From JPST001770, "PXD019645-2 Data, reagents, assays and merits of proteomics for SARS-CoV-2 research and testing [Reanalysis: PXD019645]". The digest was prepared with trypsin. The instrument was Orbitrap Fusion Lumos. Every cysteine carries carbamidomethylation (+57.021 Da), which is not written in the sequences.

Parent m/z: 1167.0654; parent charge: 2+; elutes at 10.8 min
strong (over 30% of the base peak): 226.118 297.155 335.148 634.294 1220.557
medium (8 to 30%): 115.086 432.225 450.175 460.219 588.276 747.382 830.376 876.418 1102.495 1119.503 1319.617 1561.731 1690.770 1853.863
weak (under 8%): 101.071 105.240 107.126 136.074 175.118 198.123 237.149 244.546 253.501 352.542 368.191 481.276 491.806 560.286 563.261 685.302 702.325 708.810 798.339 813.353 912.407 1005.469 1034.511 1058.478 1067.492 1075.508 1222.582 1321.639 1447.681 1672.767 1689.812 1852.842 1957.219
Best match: LAPQAYQNQVTNEEIAIDCR
Conf.: 0.99
Alternative assignments: none
Molecular formula: C98H157N29O35S | Calculated monoisotopic mass: 2332.1118 Da | Mass error: +1.9 ppm | Neutral mass: 2332.116 Da | Stretches of unproven order: L1-A5, Y6-Q7
Interpreted peaks: y1 (175.118); y2 (335.148); y3 (450.175); y4 (563.261); y5 (634.294); y6 (747.382); y7 (876.418); y8 (1005.469); y9 (1119.503); y10 (1220.557); y11 (1319.617); y12 (1447.681); y13 (1561.731); y15 (1852.842); b5 (481.276); y9-NH3 (1102.495); y14-NH3 (1672.767); PQ-CO internal (198.123); PQ internal (226.118); APQ internal (297.155); APQA internal (368.191); PQAY internal (460.219); PQAYQ internal (588.276); immonium Q (101.071); immonium Y (136.074)